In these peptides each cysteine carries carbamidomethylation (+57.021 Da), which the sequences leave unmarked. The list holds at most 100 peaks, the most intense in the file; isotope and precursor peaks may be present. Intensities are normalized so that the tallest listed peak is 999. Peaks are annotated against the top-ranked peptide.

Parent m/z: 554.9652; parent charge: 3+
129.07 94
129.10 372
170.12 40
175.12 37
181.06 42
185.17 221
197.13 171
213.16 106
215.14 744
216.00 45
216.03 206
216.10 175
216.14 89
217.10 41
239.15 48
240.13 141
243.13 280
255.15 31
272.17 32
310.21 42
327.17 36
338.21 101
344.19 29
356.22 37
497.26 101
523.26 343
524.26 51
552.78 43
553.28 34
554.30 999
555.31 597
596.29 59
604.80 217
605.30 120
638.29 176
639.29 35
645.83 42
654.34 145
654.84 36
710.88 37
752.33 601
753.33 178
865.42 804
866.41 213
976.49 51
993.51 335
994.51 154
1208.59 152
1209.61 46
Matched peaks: y7 = 865.42, a2 = 215.14, y6 = 752.33, y4 = 523.26, y8 = 993.51, b2 = 243.13, internal IV-CO = 185.17, y10(2+) = 604.80, y7 iso1 = 866.41, y6 iso1 = 753.33, y5 = 638.29, internal SQ = 216.10, y8 iso1 = 994.51, y10 = 1208.59, y11(2+) = 654.34, y10(2+) iso1 = 605.30, internal IV = 213.16, y8(2+) = 497.26, b3-H2O = 338.21, y10-NH3(2+) = 596.29, y8-NH3 = 976.49, y4 iso1 = 524.26, y9-NH3(2+) = 552.78, y11-NH3(2+) = 645.83, internal SQ iso1 = 217.10, y12(2+) = 710.88, b3 = 356.22, y1 = 175.12, y11(2+) iso1 = 654.84, y9-NH3(2+) iso1 = 553.28, internal SQK = 344.19
Matches:
1. EIIVSQKLNDSNFR: 99%
Mods: none; Chemical formula: C72H119N21O24; Error: +0.1 ppm; Share of listed intensity explained: 65%; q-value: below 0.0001; Source protein: Foldase protein PrsA (prsA, Q8CVC6); Protein positions: 254-267; Taxon: Streptococcus mutans; Measured neutral mass: 1661.874 Da

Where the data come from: The material is from Streptococcus mutans serotype C. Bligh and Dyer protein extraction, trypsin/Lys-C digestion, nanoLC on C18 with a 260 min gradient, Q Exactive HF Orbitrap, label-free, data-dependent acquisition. Conditions of this sample: material: cytoplasmic membrane; medium: Terleckyj defined medium; genotype: sfp deletion. Digestion was done with trypsin. What were the spectra measured on? Q Exactive HF.